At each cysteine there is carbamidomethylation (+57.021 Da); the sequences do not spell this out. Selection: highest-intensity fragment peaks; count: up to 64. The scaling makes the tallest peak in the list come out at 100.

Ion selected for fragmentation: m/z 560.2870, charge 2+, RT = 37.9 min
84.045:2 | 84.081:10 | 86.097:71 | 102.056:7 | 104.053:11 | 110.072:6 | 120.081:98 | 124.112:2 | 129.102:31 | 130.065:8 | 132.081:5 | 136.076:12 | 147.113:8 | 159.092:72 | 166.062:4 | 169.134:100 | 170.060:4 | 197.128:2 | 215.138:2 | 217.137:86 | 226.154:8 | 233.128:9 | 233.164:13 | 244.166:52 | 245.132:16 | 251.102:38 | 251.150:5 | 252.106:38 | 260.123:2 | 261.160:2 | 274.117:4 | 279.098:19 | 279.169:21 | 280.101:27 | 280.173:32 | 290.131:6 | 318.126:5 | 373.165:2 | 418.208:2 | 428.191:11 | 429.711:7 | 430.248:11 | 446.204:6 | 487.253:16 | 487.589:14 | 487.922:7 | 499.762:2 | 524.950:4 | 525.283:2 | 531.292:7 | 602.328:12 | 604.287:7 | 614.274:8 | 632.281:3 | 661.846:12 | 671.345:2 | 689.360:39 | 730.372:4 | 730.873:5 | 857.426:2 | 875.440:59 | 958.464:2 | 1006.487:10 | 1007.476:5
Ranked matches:
1) LMWSATWPK | almost certain
Monoisotopic mass: 1118.5583 Da
Intensity explained: 49%
Backbone bonds with an ion: 8 of 8
Residues the ladder does not order: none
Peak annotations: {"y1": 147.113, "y2": 244.166, "y3": 430.248, "y4": 531.292, "y5": 602.328, "y6": 689.360, "y7": 875.440, "y8": 1006.487, "b2": 245.132, "y1-H2O": 129.102, "y2-H2O": 226.154, "y6-H2O": 671.345, "y7-H2O": 857.426, "y7-NH3++": 429.711, "a2": 217.137, "int SAT": 260.123, "int WS": 274.117, "int MW-CO": 290.131, "int MW": 318.126, "int WSAT": 446.204, "imm. K-NH3": 84.081, "imm. L/I": 86.097, "imm. M": 104.053, "imm. W": 159.092}

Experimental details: The sample is from Homo sapiens. Recorded for this sample: run type: fraction series; strain: Hep3B; material: cells; health: hepatocellular carcinoma; method: Q Exactive, data-dependent LC-MS/MS; fraction: fraction 20. For these spectra the fragmentation method was HCD.